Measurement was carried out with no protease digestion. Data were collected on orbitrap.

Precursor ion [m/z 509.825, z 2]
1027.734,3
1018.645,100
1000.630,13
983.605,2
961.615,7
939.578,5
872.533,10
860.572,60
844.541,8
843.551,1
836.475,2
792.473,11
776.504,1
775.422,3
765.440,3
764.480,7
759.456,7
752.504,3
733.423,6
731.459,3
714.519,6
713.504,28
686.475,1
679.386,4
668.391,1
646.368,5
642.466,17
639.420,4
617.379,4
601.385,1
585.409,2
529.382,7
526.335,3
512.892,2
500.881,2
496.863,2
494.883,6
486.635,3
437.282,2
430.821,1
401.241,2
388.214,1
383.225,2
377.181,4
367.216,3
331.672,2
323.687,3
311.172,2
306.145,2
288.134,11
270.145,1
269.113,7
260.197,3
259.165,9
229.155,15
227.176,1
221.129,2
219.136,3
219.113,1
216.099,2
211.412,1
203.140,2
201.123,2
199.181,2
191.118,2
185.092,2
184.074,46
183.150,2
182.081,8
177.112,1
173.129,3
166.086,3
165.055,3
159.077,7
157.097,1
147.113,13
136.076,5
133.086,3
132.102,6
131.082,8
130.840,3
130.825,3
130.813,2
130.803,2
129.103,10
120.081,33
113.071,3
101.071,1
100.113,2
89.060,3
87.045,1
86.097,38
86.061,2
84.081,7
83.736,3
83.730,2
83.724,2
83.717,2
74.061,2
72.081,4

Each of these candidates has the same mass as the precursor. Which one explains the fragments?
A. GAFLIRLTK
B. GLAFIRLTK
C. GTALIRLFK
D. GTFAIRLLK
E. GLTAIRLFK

D - GTFAIRLLK. Count of matched b and y ions: 3 for A, 3 for B, 5 for C, 14 for D and 3 for E.

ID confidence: 99%
Assigned peaks:
* 147.113 = y1+
* 260.197 = y2+
* 529.382 = y4+
* 642.466 = y5+
* 713.504 = y6+
* 860.572 = y7+
* 961.615 = y8+
* 159.077 = b2+
* 306.145 = b3+
* 377.181 = b4+
* 646.368 = b6+
* 323.687 = b6++
* 759.456 = b7+
* 872.533 = b8+
* 129.103 = y1-H2O+
* 843.551 = y7-NH3+
* 288.134 = b3-H2O+
* 131.082 = a2+
* 731.459 = a7+
* 844.541 = a8+
* 1018.645 = p+
* 74.061 = T immonium
* 84.081 = K-NH3 immonium
* 86.097 = L/I immonium
* 120.081 = F immonium